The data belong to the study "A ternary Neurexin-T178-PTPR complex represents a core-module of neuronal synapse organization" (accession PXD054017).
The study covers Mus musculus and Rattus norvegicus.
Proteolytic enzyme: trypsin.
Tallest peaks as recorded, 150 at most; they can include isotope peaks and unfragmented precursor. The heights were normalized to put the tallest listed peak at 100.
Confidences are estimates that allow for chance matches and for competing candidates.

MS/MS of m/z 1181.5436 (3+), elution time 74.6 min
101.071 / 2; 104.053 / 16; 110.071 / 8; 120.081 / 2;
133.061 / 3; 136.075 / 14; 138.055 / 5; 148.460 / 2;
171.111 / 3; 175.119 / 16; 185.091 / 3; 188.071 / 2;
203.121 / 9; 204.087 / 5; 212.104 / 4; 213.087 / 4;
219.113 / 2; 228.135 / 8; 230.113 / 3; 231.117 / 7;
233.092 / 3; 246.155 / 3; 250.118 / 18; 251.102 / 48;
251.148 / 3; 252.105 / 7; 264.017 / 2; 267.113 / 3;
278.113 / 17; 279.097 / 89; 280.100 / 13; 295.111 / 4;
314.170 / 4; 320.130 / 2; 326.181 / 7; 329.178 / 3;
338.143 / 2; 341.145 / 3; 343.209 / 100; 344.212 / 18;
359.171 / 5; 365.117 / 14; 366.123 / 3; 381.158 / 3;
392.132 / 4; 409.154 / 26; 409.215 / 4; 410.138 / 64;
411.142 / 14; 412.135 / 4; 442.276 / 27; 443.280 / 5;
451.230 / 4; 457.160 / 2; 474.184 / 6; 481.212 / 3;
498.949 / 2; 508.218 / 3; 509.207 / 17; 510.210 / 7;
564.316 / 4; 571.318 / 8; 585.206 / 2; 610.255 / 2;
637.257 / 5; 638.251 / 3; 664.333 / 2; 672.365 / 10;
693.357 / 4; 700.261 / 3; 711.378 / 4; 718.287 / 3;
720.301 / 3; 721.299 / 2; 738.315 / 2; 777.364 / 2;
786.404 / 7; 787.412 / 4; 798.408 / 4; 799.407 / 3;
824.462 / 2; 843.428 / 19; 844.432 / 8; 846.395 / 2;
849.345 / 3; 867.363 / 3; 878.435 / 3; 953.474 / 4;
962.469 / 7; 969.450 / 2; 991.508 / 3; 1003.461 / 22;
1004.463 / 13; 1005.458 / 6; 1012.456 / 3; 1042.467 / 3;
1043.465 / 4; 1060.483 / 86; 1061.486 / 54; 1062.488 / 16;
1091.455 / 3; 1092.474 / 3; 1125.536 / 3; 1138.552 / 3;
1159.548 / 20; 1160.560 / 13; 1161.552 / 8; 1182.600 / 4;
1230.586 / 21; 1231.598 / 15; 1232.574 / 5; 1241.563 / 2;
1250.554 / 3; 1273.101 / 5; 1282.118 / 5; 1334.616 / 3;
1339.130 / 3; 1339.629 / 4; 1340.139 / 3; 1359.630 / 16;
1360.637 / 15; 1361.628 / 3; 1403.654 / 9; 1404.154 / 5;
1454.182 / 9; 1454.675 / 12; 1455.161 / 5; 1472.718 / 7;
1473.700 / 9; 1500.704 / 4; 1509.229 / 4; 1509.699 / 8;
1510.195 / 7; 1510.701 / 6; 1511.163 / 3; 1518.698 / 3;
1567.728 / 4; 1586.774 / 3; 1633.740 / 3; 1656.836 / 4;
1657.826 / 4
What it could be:
* N(deam)YMVQTEDQYSFIHEALLEAVGC(cam)GNTEVPAR	0.70
* NYMVQTEDQ(deam)YSFIHEALLEAVGC(cam)GNTEVPAR	0.10
The peaks do not settle the modification site.
Neutral mass: 3541.609 Da
Marked peaks for the leading candidate: y3 (343.209), b2 (279.097), y10 (1060.483), b3 (410.138), y10 isotope (1061.486), a2 (251.102), y4 (442.276), y9 (1003.461), y12 (1230.586), y11 (1159.548), y8 (843.428), y3 isotope (344.212), b4 (509.207), y1 (175.119), imm. M (104.053), y13 (1359.630), y10 2nd isotope (1062.488), y12 isotope (1231.598), y13 isotope (1360.637), imm. Y (136.075), b3 isotope (411.142), y11 isotope (1160.560), y9 isotope (1004.463), b2 isotope (280.100), y6 (672.365), internal-MV-CO (203.121), y8 isotope (844.432), imm. H (110.071), internal-VQ (228.135), y5 (571.318), a2 isotope (252.105), y3-NH3 (326.181), y14 (1472.718), y7 (786.404), b4 isotope (510.210), internal-MV (231.117), internal-QTED (474.184), y9 2nd isotope (1005.458), b5 (637.257), y4 isotope (443.280), internal-QT-H2O (212.104), internal-IHEA (451.230), b3-H2O (392.132), y16 isotope (1657.826), y16 (1656.836), internal-EAL (314.170), y10-NH3 (1043.465), y7 isotope (787.412), internal-YM (295.111), internal-VQT (329.178), b6-H2O (720.301), internal-YM-CO (267.113), a4 (481.212), internal-IH (251.148), y2 (246.155), b7-H2O (849.345), internal-QT (230.113), y10-H2O (1042.467), internal-AV (171.111), b7 (867.363), b6 (738.315), internal-HEA (338.143), imm. Q (101.071), b6-H2O isotope (721.299), imm. F (120.081)